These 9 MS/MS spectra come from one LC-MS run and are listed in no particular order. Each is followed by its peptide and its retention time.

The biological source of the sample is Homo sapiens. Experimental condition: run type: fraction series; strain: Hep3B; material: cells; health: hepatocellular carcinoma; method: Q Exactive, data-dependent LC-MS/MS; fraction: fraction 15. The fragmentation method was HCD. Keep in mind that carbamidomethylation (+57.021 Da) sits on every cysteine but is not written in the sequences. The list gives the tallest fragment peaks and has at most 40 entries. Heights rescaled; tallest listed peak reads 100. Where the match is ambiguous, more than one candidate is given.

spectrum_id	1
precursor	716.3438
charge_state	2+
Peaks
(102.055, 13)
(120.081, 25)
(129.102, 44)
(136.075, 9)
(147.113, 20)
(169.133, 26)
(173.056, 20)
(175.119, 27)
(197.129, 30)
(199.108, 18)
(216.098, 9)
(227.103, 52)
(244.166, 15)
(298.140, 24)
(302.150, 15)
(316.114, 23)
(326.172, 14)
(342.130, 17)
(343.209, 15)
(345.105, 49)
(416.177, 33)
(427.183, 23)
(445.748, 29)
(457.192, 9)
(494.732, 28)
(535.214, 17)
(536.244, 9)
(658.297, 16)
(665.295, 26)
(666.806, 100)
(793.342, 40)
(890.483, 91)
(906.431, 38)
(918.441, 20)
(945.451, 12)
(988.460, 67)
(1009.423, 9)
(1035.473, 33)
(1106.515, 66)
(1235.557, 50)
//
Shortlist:
1. VPEAELQEETMR - 99%
Marked peaks:
102.055,imm(E)
169.133,a2
175.119,y1
197.129,b2
199.108,internal PE-28
227.103,internal PE
298.140,internal PEA
326.172,b3
427.183,internal PEAE
536.244,y4
658.297,y11-17^2+
665.295,y5
666.806,y11^2+
793.342,y6
906.431,y7
1035.473,y8
1106.515,y9
1235.557,y10
tR = 23.7 min

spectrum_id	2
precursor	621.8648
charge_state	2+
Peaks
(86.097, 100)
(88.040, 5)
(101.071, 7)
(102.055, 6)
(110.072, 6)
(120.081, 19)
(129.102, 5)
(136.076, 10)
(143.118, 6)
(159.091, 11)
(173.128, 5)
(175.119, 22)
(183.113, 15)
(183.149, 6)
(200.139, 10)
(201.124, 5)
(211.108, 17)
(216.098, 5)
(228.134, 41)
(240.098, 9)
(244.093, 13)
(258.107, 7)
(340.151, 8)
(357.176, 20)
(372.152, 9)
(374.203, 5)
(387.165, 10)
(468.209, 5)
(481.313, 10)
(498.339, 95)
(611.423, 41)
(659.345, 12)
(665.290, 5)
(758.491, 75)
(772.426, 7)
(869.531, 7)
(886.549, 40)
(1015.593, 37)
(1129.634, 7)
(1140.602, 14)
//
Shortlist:
1. LNEQFLPLIR - 99%
Marked peaks:
86.097,imm(L/I)
101.071,imm(Q)
102.055,imm(E)
120.081,imm(F)
175.119,y1
200.139,a2
211.108,b2-17
216.098,internal NE-28
228.134,b2
240.098,internal EQ-18
244.093,internal NE
258.107,internal EQ
340.151,b3-17
357.176,b3
372.152,internal NEQ
468.209,b4-17
481.313,y4-17
498.339,y4
611.423,y5
758.491,y6
869.531,y7-17
886.549,y7
1015.593,y8
1129.634,y9
tR = 40.7 min

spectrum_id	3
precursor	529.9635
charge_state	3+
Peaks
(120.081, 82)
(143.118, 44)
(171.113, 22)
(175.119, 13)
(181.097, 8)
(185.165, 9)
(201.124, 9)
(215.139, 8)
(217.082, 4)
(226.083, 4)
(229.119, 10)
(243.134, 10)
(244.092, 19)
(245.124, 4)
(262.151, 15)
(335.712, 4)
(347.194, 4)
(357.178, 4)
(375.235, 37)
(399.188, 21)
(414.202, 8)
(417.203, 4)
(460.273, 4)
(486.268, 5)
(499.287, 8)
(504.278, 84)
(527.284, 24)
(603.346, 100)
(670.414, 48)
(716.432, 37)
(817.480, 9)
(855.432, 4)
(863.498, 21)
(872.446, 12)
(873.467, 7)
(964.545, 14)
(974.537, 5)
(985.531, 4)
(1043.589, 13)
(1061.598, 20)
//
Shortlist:
1. AVENLPTFLVELSR - 99%
Marked peaks:
120.081,imm(F)
143.118,a2
171.113,b2
175.119,y1
201.124,internal LS
215.139,internal EL-28
226.083,internal EN-18
229.119,internal VE
243.134,internal EL
244.092,internal EN
245.124,y2-17
262.151,y2
357.178,internal ENL
375.235,y3
414.202,b4
486.268,y4-18
499.287,a5
504.278,y4
527.284,b5
603.346,y5
716.432,y6
855.432,b8-17
863.498,y7
872.446,b8
964.545,y8
985.531,b9
1043.589,y9-18
1061.598,y9
tR = 51.4 min

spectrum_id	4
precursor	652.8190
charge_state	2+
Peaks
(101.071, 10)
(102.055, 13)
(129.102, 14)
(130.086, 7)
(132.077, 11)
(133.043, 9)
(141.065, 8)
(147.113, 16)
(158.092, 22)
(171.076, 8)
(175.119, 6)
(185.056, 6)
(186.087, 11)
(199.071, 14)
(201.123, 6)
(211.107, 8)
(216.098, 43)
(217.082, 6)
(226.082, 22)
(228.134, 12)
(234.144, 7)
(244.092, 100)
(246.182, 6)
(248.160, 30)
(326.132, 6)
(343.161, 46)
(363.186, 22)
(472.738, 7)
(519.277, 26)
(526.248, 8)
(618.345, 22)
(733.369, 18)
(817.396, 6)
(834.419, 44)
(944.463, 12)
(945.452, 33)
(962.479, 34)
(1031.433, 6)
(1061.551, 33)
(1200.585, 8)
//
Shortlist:
1. NEVQTDVGVDTK - 99%
Marked peaks:
101.071,imm(Q)
102.055,imm(E)
129.102,y1-18
130.086,y1-17
147.113,y1
199.071,internal TD-18
216.098,a2
217.082,internal TD
226.082,b2-18
228.134,internal VQ
244.092,b2
248.160,y2
326.132,b3-17
343.161,b3
363.186,y3
472.738,y9-18^2+
519.277,y5
618.345,y6
733.369,y7
817.396,y8-17
834.419,y8
944.463,y9-18
945.452,y9-17
962.479,y9
1061.551,y10
tR = 17.2 min

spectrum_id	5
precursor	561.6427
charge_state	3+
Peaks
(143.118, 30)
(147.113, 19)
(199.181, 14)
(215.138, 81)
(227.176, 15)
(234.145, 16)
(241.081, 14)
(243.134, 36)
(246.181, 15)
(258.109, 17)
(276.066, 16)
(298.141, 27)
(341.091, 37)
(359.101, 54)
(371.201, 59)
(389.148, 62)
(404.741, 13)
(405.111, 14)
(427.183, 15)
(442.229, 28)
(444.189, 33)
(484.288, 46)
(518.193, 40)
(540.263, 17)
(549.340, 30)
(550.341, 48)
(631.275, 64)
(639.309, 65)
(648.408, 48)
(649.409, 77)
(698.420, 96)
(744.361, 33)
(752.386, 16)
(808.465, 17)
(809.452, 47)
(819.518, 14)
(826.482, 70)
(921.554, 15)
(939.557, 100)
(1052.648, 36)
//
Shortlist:
1. LEDCLILQTLLHSK - 99%
Marked peaks:
147.113,y1
199.181,internal LI-28
215.138,a2
227.176,internal LI
234.145,y2
243.134,b2
276.066,internal DC
371.201,y3
389.148,internal DCL
404.741,y7-18^2+
405.111,internal EDC
484.288,y4
518.193,b4
631.275,b5
698.420,y6
744.361,b6
808.465,y7-18
809.452,y7-17
826.482,y7
921.554,y8-18
939.557,y8
1052.648,y9
tR = 45.3 min

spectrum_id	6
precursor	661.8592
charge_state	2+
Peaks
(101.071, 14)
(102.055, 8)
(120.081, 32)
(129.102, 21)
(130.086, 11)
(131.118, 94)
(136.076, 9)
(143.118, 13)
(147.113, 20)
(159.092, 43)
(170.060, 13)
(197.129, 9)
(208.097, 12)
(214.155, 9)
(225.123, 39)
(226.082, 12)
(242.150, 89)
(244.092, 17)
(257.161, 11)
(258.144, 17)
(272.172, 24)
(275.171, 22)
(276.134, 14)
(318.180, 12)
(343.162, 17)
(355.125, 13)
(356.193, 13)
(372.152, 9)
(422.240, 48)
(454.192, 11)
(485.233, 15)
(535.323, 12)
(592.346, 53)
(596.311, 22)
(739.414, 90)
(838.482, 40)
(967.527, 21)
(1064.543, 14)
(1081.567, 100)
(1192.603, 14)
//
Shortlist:
1. LQNEVFGLFQK - 99%
Marked peaks:
101.071,imm(Q)
102.055,imm(E)
120.081,imm(F)
129.102,y1-18
130.086,y1-17
147.113,y1
214.155,a2
225.123,b2-17
226.082,internal NE-18
242.150,b2
244.092,internal NE
257.161,y2-18
258.144,y2-17
275.171,y2
276.134,internal FQ
318.180,internal FGL
343.162,internal NEV
356.193,b3
372.152,internal QNE
422.240,y3
485.233,b4
535.323,y4
592.346,y5
596.311,y10-18^2+
739.414,y6
838.482,y7
967.527,y8
1064.543,y9-17
1081.567,y9
1192.603,y10-17
tR = 40.0 min

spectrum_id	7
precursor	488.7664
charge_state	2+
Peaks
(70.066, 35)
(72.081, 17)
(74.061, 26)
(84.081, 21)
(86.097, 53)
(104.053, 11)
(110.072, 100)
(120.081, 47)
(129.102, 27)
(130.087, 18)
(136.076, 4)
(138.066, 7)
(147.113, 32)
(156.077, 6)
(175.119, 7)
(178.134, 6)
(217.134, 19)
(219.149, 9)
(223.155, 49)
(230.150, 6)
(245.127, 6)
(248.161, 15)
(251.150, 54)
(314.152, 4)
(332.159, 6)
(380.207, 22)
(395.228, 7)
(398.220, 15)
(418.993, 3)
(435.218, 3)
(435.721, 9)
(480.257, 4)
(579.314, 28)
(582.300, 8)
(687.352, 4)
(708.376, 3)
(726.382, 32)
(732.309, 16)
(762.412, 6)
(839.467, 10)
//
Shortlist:
1. HLFPSFTK - 99%
Marked peaks:
70.066,imm(P)
74.061,imm(T)
84.081,imm(K-17)
86.097,imm(L/I)
110.072,imm(H)
120.081,imm(F)
129.102,y1-18
130.087,y1-17
147.113,y1
217.134,internal FP-28
223.155,a2
230.150,y2-18
245.127,internal FP
248.161,y2
251.150,b2
314.152,internal FPS-18
332.159,internal FPS
380.207,b3-18
395.228,y3
398.220,b3
480.257,precursor-17^2+
579.314,y5
582.300,b5
708.376,y6-18
726.382,y6
839.467,y7
tR = 28.1 min

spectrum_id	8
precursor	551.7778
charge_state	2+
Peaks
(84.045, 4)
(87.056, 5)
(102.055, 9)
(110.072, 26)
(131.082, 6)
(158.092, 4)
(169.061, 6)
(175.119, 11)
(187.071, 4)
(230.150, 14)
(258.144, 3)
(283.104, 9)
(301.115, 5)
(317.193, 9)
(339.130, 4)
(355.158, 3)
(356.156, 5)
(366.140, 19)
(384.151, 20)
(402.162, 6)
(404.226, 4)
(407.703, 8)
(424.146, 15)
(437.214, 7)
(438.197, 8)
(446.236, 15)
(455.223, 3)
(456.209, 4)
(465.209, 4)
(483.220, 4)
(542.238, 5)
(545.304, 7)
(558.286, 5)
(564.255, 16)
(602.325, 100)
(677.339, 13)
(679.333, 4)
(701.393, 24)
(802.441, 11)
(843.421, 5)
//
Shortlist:
1. EGNTVGVEAAR - 99%
Marked peaks:
84.045,imm(E-18)
87.056,imm(N)
102.055,a1
158.092,y1-17
169.061,b2-18
175.119,y1
187.071,b2
258.144,internal TVG
283.104,b3-18
301.115,b3
317.193,y3
384.151,b4-18
402.162,b4
446.236,y4
483.220,b5-18
545.304,y5
602.325,y6
701.393,y7
802.441,y8
tR = 13.9 min

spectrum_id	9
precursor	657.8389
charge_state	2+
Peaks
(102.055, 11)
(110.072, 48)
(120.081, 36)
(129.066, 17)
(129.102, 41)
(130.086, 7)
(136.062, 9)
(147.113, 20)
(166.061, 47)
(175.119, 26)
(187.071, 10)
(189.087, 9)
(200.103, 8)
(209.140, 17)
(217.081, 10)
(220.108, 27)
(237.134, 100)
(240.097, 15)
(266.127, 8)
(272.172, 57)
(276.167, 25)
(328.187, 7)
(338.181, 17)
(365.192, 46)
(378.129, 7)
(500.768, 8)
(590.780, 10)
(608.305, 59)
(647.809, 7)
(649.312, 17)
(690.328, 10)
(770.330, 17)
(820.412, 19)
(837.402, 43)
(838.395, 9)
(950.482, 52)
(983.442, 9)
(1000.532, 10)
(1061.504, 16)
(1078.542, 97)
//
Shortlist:
1. VHQLFSQHYR - 99%
Marked peaks:
110.072,imm(H)
120.081,imm(F)
175.119,y1
209.140,a2
237.134,b2
266.127,internal HQ
338.181,y2
365.192,b3
608.305,y9^2+
690.328,y5
837.402,y6
950.482,y7
1061.504,y8-17
1078.542,y8
tR = 17.2 min